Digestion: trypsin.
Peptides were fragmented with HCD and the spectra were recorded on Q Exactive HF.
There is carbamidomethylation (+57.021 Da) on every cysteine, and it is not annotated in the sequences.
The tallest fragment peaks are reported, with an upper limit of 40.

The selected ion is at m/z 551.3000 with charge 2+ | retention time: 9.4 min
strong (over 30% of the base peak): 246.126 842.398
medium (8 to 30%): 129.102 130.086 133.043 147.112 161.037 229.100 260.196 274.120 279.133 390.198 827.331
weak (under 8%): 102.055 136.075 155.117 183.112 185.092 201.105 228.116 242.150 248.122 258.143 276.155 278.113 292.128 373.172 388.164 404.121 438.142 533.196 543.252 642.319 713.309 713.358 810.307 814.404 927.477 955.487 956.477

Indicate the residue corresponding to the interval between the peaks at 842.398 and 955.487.
The match is leucine or isoleucine (L/I): gap 113.089, residue mass 113.084.

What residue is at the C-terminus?
That is lysine (K).

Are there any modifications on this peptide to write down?
No, there is none to report.

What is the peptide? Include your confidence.
1) REQEVAELK (0.99)

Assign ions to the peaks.
147.112: y1, 260.196: y2, 543.252: b4, 642.319: b5, 713.358: b6, 842.398: b7, 955.487: b8, 129.102: y1-H2O, 130.086: y1-NH3, 927.477: y8-H2O, 814.404: a7, 102.055: Imm-E

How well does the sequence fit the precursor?
The calculated m/z comes out at 551.2986, for an error of +2.6 ppm.